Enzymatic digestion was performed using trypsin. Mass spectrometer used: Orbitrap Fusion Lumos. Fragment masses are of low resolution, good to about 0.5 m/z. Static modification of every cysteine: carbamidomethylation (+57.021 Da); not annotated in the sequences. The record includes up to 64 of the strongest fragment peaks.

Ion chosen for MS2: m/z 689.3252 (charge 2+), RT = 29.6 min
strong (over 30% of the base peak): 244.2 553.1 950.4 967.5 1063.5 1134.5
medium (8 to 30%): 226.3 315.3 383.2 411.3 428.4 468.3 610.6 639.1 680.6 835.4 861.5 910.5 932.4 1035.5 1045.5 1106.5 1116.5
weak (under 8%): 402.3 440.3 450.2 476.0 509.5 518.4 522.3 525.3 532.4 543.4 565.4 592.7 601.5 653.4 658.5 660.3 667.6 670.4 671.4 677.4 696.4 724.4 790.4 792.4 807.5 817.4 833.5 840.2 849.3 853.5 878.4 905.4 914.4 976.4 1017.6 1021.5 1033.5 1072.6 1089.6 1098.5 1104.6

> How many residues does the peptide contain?
The peptide is 13 residues long.

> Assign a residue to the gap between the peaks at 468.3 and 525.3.
That is a gap of 57.0, so it matches glycine (G) (residue mass 57.0).

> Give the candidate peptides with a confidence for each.
TGDHGGYFDLAPK
How sure: 99%

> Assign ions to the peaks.
226.3 → y2-H2O
244.2 → y2
315.3 → y3
383.2 → a4
411.3 → b4
428.4 → y4
450.2 → b5-H2O
468.3 → b5
525.3 → b6
543.4 → y5
553.1 → y10 2+
610.6 → y11 2+
639.1 → y12 2+
660.3 → a7
670.4 → b7-H2O
680.6 → precursor-H2O 2+
807.5 → a8
817.4 → b8-H2O
835.4 → b8
853.5 → y7
910.5 → y8
932.4 → b9-H2O
950.4 → b9
967.5 → y9
1035.5 → a10
1045.5 → b10-H2O
1063.5 → b10
1104.6 → y10
1106.5 → a11
1116.5 → b11-H2O
1134.5 → b11